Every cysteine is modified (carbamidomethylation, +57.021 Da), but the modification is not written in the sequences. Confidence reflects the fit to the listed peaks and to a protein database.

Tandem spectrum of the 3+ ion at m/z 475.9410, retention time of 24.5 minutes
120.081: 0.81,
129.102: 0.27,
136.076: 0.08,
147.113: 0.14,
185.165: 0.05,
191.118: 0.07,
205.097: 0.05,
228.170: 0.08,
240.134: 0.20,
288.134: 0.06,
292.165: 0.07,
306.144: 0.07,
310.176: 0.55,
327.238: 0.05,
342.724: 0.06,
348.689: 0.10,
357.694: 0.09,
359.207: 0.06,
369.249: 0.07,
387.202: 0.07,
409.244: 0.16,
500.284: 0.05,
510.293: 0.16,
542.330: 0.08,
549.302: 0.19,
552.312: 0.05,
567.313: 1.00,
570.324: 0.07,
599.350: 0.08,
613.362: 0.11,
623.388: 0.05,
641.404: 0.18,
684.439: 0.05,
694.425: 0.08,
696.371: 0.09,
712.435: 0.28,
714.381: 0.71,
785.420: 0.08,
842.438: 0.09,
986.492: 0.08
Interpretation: VKVLGSGAFGTVYK
Est. probability: 99%
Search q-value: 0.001
Neutral mass: 1424.801 Da
Residues whose order the peaks leave open: V1-K2, G5-S6
Matched peaks:
567.31	y5
120.08	immonium F
714.38	y6
310.18	y2
712.44	b8
129.10	y1-H2O
549.30	y5-H2O
409.24	y3
510.29	y4
147.11	y1
348.69	y6-H2O^2
842.44	y8
696.37	y6-H2O
357.69	y6^2
785.42	y7
136.08	immonium Y
986.49	y10
228.17	b2
694.43	b8-H2O
292.17	y2-H2O
306.14	int(FGT)
288.13	int(FGT-H2O)
684.44	a8
623.39	b7-H2O
205.10	int(FG)
327.24	b3
500.28	b11-H2O^2

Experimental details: Sample origin: Homo sapiens. Sample details: material: ErbB2 immunoprecipitate, gel band. Proteins were proteolysed with trypsin. Data were collected with HCD fragmentation on Orbitrap Fusion.